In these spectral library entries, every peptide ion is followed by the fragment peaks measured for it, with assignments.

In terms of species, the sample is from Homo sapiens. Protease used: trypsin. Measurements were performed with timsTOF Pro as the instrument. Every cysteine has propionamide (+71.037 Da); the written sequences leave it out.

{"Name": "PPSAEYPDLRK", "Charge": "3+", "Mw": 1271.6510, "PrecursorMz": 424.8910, "masses": [239.121, 256.130, 286.186, 288.203, 295.126, 303.224, 304.216, 306.186, 314.692, 325.188, 326.196, 340.433, 349.691, 353.185, 354.183, 357.177, 385.172, 386.184, 392.226, 403.235, 413.281, 416.299, 419.088, 446.241, 450.283, 454.232, 461.253, 465.243, 467.737, 481.241, 482.225, 482.272, 484.226, 497.269, 500.283, 513.314, 514.301, 520.239, 531.253, 531.327, 541.301, 548.251, 570.764, 579.779, 588.305, 588.811, 610.368, 611.357, 617.296, 627.284, 628.378, 630.378, 631.383, 632.396, 645.284, 646.297, 775.425, 791.440, 849.364, 857.373, 920.487, 932.460, 991.514, 1078.552], "heights": [38, 44, 78, 121, 46, 43, 51, 43, 129, 68, 36, 41, 55, 282, 40, 47, 152, 43, 37, 67, 36, 457, 36, 36, 116, 361, 42, 97, 35, 39, 1000, 62, 38, 49, 270, 65, 76, 87, 37, 642, 44, 94, 36, 52, 42, 166, 70, 150, 252, 62, 979, 41, 57, 41, 185, 85, 35, 135, 50, 42, 172, 134, 46, 126], "label": ["", "internal PSA", "y(2)-NH3", "", "", "", "", "", "y(5)^2", "a(4)", "", "", "", "b(4)", "", "", "internal PSAE", "", "", "", "", "y(3)", "", "", "", "a(5)", "", "", "", "", "b(5)", "internal PDLR", "", "", "", "y(4)-H2O", "y(4)-NH3", "", "", "y(4)", "", "", "", "", "y(10)^2", "", "y(5)-H2O", "y(5)-NH3", "a(6)", "b(6)-H2O", "y(5)", "", "", "", "b(6)", "", "", "y(6)", "", "b(8)", "y(7)", "", "y(8)", "y(9)"]}
Chance of being right: 99%